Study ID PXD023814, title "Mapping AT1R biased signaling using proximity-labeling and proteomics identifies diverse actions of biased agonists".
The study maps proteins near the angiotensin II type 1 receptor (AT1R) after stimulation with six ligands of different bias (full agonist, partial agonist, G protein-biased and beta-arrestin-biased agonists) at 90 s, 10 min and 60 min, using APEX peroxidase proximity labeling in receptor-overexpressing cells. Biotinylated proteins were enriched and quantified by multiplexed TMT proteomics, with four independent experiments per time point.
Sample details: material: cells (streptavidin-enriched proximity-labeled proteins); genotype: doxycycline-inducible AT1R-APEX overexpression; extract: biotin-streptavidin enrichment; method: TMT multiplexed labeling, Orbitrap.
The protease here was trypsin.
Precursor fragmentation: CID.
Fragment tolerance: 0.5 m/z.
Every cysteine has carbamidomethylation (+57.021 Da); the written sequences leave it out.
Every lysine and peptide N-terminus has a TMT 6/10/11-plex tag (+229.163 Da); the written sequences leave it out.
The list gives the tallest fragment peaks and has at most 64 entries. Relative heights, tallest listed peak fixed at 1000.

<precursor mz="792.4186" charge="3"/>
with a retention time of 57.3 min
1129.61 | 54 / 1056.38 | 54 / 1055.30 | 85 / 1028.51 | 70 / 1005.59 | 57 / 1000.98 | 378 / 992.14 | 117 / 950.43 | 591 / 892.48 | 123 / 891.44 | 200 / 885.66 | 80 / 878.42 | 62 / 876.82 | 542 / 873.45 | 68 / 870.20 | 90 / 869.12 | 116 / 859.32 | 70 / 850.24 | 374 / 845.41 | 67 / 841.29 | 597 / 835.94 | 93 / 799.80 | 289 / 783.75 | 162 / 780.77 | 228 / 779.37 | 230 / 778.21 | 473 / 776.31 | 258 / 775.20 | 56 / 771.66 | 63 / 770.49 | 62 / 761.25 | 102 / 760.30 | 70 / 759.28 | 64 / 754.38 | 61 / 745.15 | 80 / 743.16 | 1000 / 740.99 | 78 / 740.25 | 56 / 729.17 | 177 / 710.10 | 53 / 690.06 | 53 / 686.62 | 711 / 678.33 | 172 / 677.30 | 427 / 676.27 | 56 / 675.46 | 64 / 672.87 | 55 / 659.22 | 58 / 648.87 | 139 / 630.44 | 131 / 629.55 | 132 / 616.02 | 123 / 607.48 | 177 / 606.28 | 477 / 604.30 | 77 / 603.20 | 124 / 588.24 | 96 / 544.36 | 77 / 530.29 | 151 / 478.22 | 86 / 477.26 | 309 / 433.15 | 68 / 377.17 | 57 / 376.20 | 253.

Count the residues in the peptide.
Length: 16 residues.

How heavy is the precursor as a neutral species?
The expression (m/z − 1.00728) × 3 evaluates to 2374.234 Da.

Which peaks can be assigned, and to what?
376.20 is y1 +K, 477.26 is y2 +T, 606.28 is y3 +E, 677.30 is y4 +A, 778.21 is y5 +T, 891.44 is y6 +L, 603.20 is b3 +EED, 686.62 is b9^2, 743.16 is b10^2 +L, 799.80 is b11^2 +L, 850.24 is b12^2 +T, 950.43 is b14^2 +AE, 1000.98 is b15^2 +T, 588.24 is y3-18, 659.22 is y4-18, 760.30 is y5-18, 873.45 is y6-18, 377.17 is y1 isotope, 478.22 is y2 isotope, 607.48 is y3 isotope, 678.33 is y4 isotope, 779.37 is y5 isotope, 892.48 is y6 isotope

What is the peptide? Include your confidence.
EEDEHPYELLLTAETK
Certainty: 0.99

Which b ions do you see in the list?
b3, b9, b10, b11, b12, b14 and b15.

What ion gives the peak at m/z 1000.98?
At m/z 1000.98 the ion is b15^2, which denotes the first 15 residues (EEDEHPYELLLTAET), charge 2+.

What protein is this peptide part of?
Ankyrin repeat and SAM domain-containing protein 1A (ANKS1A, Q92625), residues 449 to 464.

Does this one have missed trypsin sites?
Missed cleavages: none.